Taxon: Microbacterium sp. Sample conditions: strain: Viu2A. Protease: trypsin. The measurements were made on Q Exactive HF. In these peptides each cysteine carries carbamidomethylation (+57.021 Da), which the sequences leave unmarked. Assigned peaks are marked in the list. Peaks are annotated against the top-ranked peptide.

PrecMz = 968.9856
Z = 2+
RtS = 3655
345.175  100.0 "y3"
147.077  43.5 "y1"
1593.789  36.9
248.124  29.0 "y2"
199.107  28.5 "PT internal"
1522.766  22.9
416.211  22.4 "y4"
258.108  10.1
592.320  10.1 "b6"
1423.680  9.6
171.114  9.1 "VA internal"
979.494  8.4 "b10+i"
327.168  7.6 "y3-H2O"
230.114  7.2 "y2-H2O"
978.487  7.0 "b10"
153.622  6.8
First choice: IAQHAAASEVLTDDVAPTQ (90%)
Modified residues: none; Chemical formula: C82H133N23O31; Precursor mass error: +1.5 ppm; Share of listed intensity explained: 76%; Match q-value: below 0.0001; Stretches of unproven order: I1-A6, A7-V10, L11-V15